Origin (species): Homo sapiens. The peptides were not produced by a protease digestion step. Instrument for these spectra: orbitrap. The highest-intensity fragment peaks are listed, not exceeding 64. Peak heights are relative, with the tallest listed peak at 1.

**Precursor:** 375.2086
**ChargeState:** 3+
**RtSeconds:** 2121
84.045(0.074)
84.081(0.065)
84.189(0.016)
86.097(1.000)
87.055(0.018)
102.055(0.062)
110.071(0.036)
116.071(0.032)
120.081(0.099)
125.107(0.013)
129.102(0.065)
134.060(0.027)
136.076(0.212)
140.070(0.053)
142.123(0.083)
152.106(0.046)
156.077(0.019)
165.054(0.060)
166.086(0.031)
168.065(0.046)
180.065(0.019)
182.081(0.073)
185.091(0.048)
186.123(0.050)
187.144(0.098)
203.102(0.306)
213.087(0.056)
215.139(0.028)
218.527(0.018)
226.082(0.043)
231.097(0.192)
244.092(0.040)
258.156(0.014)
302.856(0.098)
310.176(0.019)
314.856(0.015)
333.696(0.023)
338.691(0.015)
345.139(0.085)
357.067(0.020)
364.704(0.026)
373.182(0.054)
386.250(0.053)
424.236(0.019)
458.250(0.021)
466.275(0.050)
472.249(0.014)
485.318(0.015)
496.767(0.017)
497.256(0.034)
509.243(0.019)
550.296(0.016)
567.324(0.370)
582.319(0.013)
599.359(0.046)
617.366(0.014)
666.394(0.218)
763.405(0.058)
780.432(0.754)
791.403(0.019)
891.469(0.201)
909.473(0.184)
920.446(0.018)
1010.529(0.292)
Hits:
  LTENVTRKY, firm
PTMs: none; Elemental formula: C49H82N14O16; Calculated monoisotopic mass: 1122.6033 Da; Matched intensity: 80%; Cleavages seen: 8 of 8; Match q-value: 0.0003; Protein's organism: Homo sapiens; Order not fixed by the main ion series: none
Fragment matches: 84.045 Imm-E-18 | 84.081 Imm-K-17 | 86.097 Imm-L/I | 87.055 Imm-N | 102.055 Imm-E | 136.076 Imm-Y | 182.081 y1 | 187.144 a2 | 203.102 internal TE-28 | 213.087 internal TE-18 | 215.139 b2 | 226.082 internal EN-18 | 231.097 internal TE | 244.092 internal EN | 258.156 internal TR | 310.176 y2 | 333.696 y5^2 | 345.139 internal TEN | 386.250 internal TRK | 466.275 y3 | 485.318 internal VTRK | 496.767 y8-18^2 | 497.256 y8-17^2 | 550.296 y4-17 | 567.324 y4 | 666.394 y5 | 763.405 y6-17 | 780.432 y6 | 891.469 y7-18 | 909.473 y7 | 1010.529 y8